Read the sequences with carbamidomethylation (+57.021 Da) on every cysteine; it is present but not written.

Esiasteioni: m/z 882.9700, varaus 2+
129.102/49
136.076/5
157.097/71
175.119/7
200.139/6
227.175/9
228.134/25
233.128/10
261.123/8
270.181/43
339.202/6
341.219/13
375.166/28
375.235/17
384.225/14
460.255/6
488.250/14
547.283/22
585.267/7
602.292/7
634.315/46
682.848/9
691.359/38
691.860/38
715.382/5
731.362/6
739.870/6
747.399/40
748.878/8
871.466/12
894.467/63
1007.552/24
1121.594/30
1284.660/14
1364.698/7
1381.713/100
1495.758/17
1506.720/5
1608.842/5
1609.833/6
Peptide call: [Carbamyl]-ILNPYNLFLSGDSLR, 0.99
Molecular formula: C80H125N21O24
Backbone bonds with an ion: 12 of 14
Source protein: Lysine-specific demethylase 5B (KDM5B, Q9UGL1)
Taxon: Homo sapiens
Neutral mass: 1763.925 Da
Residues whose order the peaks leave open: G11-D12, S13-L14
Annotation: a1 (129.102), imm(Y) (136.076), b1 (157.097), y1 (175.119), int. LN-CO (200.139), int. LN (228.134), int. PY-CO (233.128), int. PY (261.123), b2 (270.181), int. NPY (375.166), y3 (375.235), b3 (384.225), int. LNPY (488.250), y5 (547.283), y6 (634.315), y12-NH3(2+) (682.848), y12(2+) (691.359), y12(2+)+i (691.860), y13-NH3(2+) (739.870), y7 (747.399), b7 (871.466), y8 (894.467), y9 (1007.552), y10 (1121.594), y11 (1284.660), y12 (1381.713), y13 (1495.758), y14 (1608.842), y14+i (1609.833)

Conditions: organism=Homo sapiens. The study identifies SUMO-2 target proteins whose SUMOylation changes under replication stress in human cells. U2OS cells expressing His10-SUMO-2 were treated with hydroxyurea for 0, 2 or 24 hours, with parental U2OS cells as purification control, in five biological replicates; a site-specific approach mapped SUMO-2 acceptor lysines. Conditions of this sample: strain: U2OS; treatment: hydroxyurea; time: 24 h; extract: His10-SUMO-2 conjugate purification (denaturing). The peptides come from proteins digested with trypsin. The spectra were recorded with HCD fragmentation.